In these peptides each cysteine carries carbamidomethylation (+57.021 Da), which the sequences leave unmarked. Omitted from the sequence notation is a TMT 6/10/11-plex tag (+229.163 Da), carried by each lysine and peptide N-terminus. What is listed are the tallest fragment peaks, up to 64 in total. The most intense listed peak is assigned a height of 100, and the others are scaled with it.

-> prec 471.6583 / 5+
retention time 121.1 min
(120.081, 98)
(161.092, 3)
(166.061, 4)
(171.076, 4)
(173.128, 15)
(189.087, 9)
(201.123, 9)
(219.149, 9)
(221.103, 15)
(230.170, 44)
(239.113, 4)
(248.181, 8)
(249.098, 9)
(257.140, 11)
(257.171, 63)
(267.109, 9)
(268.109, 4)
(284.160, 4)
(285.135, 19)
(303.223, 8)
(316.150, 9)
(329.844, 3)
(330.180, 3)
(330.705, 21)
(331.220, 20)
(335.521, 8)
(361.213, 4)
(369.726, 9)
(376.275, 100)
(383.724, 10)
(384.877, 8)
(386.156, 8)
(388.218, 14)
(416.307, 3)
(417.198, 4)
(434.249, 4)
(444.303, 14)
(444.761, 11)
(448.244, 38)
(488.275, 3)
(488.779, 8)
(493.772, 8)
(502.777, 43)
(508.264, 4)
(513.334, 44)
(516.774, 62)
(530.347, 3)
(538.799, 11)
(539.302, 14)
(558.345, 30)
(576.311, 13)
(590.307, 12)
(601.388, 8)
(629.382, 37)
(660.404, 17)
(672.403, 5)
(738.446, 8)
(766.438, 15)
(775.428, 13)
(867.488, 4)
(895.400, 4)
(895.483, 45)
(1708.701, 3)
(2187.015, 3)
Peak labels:
ion	m/z
imm. F	120.081
int TS-CO	161.092
int TS-H2O	171.076
int VT-CO	173.128
int TS	189.087
int VT	201.123
tag ion	230.170
int HE-CO	239.113
int HE-H2O	249.098
int HF-CO	257.140
y2++	257.171
int HE	267.109
int HF	285.135
a1	303.223
int SLD	316.150
y3++	330.705
b1	331.220
y1	376.275
b5++	383.724
y4++	388.218
a2	416.307
int TSLD	417.198
b2	444.303
y5++	444.761
b6++	448.244
y6++	488.275
b7-NH3++	508.264
y2	513.334
b7++	516.774
a3	530.347
y7++	538.799
y7++ isotope	539.302
b3	558.345
b8++	590.307
a4	601.388
b4	629.382
y3	660.404
a5	738.446
b5	766.438
y4	775.428
a6	867.488
b6	895.483
Possible peptides:
#1 TLNAHEHFVTSLDFHK	99%
Elemental formula: C102[13C]8H166N26[15N]2O29
Monoisotopic mass: 2353.2585 Da
Explained intensity: 83%
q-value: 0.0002
Taxon: Homo sapiens
Stretches of unproven order: none

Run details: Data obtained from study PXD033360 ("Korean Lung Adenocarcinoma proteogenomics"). Derived from Homo sapiens. Recorded for this sample: material: lung tissue; clinical group: never-smoker lung adenocarcinoma without EGFR or ALK alteration; extract: tryptic peptides, high-pH reversed-phase fraction, global proteome; fraction: 4. Digestion enzyme: trypsin. The fragmentation method was HCD, and the measurements were made on Q Exactive.